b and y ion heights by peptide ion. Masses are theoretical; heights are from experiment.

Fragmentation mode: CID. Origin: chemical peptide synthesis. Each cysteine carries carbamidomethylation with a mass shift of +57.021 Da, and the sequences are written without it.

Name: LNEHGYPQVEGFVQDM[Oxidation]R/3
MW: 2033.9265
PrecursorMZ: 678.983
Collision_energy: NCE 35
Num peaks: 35
283.124 3 y4^2
322.154 16 y2
332.658 5 y5^2
406.192 10 y6^2
434.703 8 y7^2
437.181 34 y3
470.220 21 b8^2
494.236 2 b4
499.224 16 y8^2
519.754 56 b9^2
548.758 21 y9^2
551.257 3 b5
565.240 92 y4
584.275 97 b10^2
612.788 56 y10^2
661.314 85 y11^2
664.308 87 y5
686.320 25 b12^2
714.321 36 b6
735.854 100 b13^2
771.356 5 y13^2
799.884 52 b14^2
811.377 20 y6
857.397 23 b15^2
868.398 66 y7
904.407 3 y15^2
930.915 7 b16^2
939.432 18 b8
961.429 10 y16^2
997.441 33 y8
1038.500 16 b9
1096.509 7 y9
1167.543 8 b10
1224.568 7 y10
1371.633 2 b12

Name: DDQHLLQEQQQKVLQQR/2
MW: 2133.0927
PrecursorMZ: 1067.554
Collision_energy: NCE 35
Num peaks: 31
303.178 2 y2
431.236 11 y3
496.179 12 b4
544.320 32 y4
609.263 32 b5
643.389 26 y5
722.347 26 b6
763.426 5 y12^2
771.484 19 y6
819.968 13 y13^2
850.405 20 b7
888.497 29 y14^2
899.542 16 y7
952.527 97 y15^2
979.448 23 b8
980.498 7 b16^2
1010.040 100 y16^2
1027.601 31 y8
1107.506 12 b9
1155.659 40 y9
1235.565 11 b10
1284.702 48 y10
1363.624 14 b11
1412.760 60 y11
1491.719 20 b12
1525.844 63 y12
1590.787 13 b13
1638.929 21 y13
1703.871 14 b14
1831.930 10 b15
1959.988 9 b16

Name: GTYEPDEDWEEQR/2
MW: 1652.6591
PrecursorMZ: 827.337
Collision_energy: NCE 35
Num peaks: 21
303.178 3 y2
322.140 1 b3
432.220 6 y3
451.182 16 b4
561.263 10 y4
602.249 20 y9^2
663.262 1 b6
666.771 7 y10^2
747.342 9 y5
748.302 13 y11^2
792.305 5 b7
862.369 10 y6
907.332 4 b8
991.412 4 y7
1093.411 3 b9
1106.438 2 y8
1203.491 100 y9
1222.453 3 b10
1332.534 5 y10
1351.496 2 b11
1479.555 2 b12

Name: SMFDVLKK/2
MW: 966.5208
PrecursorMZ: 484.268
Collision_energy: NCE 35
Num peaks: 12
147.113 2 y1
219.080 17 b2
275.208 4 y2
366.148 3 b3
375.231 19 y6^2
388.292 5 y3
440.752 9 y7^2
487.360 1 y4
580.244 5 b5
602.387 21 y5
693.328 6 b6
749.456 100 y6

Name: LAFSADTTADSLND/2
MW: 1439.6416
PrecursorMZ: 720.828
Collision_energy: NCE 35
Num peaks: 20
248.088 41 y2
332.197 17 b3
361.172 10 y3
419.229 14 b4
448.204 31 y4
490.266 34 b5
563.231 69 y5
605.293 65 b6
634.268 72 y6
706.341 79 b7
735.316 59 y7
807.388 62 b8
836.363 45 y8
878.425 97 b9
951.390 48 y9
993.452 100 b10
1022.427 21 y10
1080.484 41 b11
1109.459 34 y11
1193.568 76 b12